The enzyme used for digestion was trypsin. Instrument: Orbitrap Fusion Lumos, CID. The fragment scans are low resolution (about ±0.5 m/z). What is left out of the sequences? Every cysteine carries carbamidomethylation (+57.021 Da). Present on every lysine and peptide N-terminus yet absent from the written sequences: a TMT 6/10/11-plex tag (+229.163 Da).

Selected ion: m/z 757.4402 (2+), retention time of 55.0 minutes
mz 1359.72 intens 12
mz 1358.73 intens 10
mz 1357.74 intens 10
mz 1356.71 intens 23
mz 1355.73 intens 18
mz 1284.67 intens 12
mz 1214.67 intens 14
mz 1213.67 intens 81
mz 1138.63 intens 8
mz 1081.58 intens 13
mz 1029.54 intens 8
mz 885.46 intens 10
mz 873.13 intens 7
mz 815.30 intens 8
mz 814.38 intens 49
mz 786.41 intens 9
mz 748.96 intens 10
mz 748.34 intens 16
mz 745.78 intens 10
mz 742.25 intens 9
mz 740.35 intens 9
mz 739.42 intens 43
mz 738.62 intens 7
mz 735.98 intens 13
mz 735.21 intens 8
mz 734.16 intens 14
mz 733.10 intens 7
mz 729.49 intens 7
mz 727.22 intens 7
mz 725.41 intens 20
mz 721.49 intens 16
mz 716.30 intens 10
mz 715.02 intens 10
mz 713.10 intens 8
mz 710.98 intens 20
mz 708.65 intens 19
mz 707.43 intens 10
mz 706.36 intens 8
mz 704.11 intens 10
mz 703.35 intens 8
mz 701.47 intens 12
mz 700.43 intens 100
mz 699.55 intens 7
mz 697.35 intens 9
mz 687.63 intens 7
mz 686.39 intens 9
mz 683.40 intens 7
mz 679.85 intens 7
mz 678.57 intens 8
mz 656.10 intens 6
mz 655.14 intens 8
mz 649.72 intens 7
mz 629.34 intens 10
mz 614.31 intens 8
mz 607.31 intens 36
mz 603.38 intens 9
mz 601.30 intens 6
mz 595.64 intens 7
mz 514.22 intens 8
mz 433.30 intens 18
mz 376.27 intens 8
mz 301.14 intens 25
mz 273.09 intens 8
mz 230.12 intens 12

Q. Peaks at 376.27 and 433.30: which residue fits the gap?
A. The step is 57.03; glycine (G) has residue mass 57.02 and matches it.

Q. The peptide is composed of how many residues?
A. Residue count: 12.

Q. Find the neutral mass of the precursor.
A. With 1.00728 as the proton mass, (m/z − 1.00728) × 2 = 1512.866 Da.

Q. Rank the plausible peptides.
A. APSGSGQPGLGK (almost certain, 99%)

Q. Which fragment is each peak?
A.
273.09  a1
301.14  b1
376.27  y1
433.30  y2
514.22  a4
601.30  a5
603.38  y4
607.31  y11^2
629.34  b5
683.40  y5-NH3
686.39  b6
700.43  y5
701.47  y5+i
748.34  p-H2O^2
786.41  a7
814.38  b7
815.30  b7+i
885.46  y7
1029.54  y9
1081.58  b10
1138.63  b11
1213.67  y11
1214.67  y11+i

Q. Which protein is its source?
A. Centrosomal protein of 170 kDa protein B (Cep170b, Q80U49), residues 1512 to 1523.